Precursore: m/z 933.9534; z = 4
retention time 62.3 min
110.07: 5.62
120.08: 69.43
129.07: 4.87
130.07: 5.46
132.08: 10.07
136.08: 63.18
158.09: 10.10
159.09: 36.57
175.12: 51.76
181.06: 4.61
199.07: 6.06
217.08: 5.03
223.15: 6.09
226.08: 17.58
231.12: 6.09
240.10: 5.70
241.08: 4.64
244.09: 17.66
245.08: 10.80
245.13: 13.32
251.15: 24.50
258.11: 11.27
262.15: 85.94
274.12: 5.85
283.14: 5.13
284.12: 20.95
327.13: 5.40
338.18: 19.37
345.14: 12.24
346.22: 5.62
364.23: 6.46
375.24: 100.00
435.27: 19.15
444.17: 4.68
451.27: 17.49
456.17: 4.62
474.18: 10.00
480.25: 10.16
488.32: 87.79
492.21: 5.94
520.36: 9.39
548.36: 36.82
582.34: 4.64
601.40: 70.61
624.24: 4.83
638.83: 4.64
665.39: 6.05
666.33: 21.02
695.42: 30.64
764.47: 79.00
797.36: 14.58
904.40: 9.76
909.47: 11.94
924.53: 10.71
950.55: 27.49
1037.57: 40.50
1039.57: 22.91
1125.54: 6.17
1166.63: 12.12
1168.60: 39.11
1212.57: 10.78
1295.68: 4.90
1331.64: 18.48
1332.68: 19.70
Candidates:
  HLIALFTQDEYFAMVAENESEQESWYLLLSR (firm)
Chemical formula: C170H250N40O53S
Calculated monoisotopic mass: 3731.7818 Da
Precursor mass error: +0.7 ppm
Explained intensity: 82%
Precursor neutral mass: 3731.784 Da
Fragment assignments: 175.12 y1 | 262.15 y2 | 375.24 y3 | 488.32 y4 | 601.40 y5 | 764.47 y6 | 950.55 y7 | 1037.57 y8 | 1166.63 y9 | 251.15 b2 | 364.23 b3 | 435.27 b4 | 548.36 b5 | 695.42 b6 | 924.53 b8 | 1039.57 b9 | 1168.60 b10 | 666.33 b11^2 | 158.09 y1-NH3 | 245.13 y2-NH3 | 638.83 y10-H2O^2 | 346.22 b3-H2O | 223.15 a2 | 520.36 a5 | 199.07 internal-ES-H2O | 217.08 internal-ES | 231.12 internal-MV | 240.10 internal-EQ-H2O | 244.09 internal-QD | 245.08 internal-DE | 258.11 internal-EQ | 274.12 internal-SW | 327.13 internal-TQD-H2O | 345.14 internal-TQD | 444.17 internal-AENE | 474.18 internal-TQDE | 492.21 internal-FTQD | 110.07 imm(H) | 120.08 imm(F) | 136.08 imm(Y) | 159.09 imm(W)
Probably co-isolated: PADPVWMFQIQYNSSEDETLIYR [z=3] - 284.12 b3 | 338.18 y2 | 451.27 y3 | 480.25 b5 | 797.36 b7 | 909.47 y7 | 1125.54 y9

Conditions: The origin of the sample is Homo sapiens. The enzyme used for digestion was trypsin. Ion dissociation was performed by HCD.